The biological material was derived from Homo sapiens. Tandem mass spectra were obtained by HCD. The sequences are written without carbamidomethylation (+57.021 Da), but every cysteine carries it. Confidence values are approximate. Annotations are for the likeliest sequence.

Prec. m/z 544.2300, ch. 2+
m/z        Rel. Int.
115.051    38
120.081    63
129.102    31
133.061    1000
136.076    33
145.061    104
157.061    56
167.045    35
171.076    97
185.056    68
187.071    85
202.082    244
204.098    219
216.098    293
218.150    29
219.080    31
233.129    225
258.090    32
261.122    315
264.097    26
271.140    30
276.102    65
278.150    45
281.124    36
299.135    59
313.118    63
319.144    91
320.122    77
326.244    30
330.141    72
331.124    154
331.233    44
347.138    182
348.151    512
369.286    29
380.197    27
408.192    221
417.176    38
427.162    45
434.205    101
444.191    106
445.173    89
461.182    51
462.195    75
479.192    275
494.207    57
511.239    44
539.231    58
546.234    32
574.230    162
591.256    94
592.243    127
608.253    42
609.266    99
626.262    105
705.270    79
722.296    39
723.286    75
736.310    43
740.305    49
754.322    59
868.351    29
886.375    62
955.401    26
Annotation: 115.051 y1-H2O, 120.081 immonium F, 133.061 y1, 136.076 immonium Y, 145.061 internal SG, 185.056 b2-NH3, 187.071 y2-NH3, 202.082 b2, 204.098 y2, 216.098 internal SGA, 219.080 internal MS, 258.090 internal MSG-H2O, 261.122 y3, 271.140 a3, 276.102 internal MSG, 281.124 b3-H2O, 299.135 b3, 330.141 y4-H2O, 331.124 y4-NH3, 347.138 internal MSGA, 348.151 y4, 408.192 internal PYF, 434.205 a4, 444.191 b4-H2O, 445.173 b4-NH3, 461.182 y5-H2O, 462.195 b4, 479.192 y5, 539.231 internal PYFM, 591.256 b5-H2O, 592.243 b5-NH3, 608.253 y6-H2O, 609.266 b5, 626.262 y6, 722.296 b6-H2O, 723.286 b6-NH3, 740.305 b6, 886.375 y8, 955.401 b9
Best match: SNPYFMSGAN
Confidence: 99%
PTMs: none; Precursor mass error: +1.3 ppm; Matched intensity: 78%; From protein: Solute carrier family 15 member 1 (SLC15A1, P46059); Organism: Homo sapiens; Observed mass: 1086.445 Da; Stretches of unproven order: S1-N2